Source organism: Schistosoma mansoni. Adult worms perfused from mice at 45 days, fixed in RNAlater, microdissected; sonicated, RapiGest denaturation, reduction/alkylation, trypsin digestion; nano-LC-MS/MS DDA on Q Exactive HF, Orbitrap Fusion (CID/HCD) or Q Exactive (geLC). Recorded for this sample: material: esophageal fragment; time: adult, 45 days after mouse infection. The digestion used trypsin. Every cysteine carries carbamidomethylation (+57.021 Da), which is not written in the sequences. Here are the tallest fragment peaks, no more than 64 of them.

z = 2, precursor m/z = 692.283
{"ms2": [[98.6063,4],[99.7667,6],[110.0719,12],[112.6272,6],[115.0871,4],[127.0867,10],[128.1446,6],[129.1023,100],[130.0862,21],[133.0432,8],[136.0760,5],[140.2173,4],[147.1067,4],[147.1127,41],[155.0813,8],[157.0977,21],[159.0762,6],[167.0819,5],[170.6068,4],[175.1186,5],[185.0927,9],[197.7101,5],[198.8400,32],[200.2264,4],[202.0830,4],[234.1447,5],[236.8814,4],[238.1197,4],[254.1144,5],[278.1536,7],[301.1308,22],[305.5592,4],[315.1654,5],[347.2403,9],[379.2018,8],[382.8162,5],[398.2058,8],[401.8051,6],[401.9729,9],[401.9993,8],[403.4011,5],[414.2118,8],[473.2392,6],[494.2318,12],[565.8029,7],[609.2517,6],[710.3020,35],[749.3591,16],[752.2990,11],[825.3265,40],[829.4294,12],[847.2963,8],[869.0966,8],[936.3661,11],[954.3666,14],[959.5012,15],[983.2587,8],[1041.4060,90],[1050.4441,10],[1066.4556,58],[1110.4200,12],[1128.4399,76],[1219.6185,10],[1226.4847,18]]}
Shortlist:
1. TGPSSEDTDDTMK | 99%
Modifications: none | Molecular formula: C53H86N14O27S | Backbone bonds with an ion: 11 of 12 | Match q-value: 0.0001 | Source protein: Putative synapsin (A0A3Q0KL50) | Location: 758-770 | Neutral mass: 1382.551 Da | Residues whose order the peaks leave open: T1-G2
Peak labels:
- y1, 147.11
- y2, 278.15
- y3, 379.20
- y4, 494.23
- y5, 609.25
- y6, 710.30
- y7, 825.33
- y8, 954.37
- y9, 1041.41
- y10, 1128.44
- b2, 159.08
- y1-H2O, 129.10
- y1-NH3, 130.09
- y8-H2O, 936.37
- y10-H2O, 1110.42
- b3-H2O, 238.12
- GP-CO internal, 127.09
- GP internal, 155.08
- PS-CO internal, 157.10
- PS-H2O internal, 167.08
- PS internal, 185.09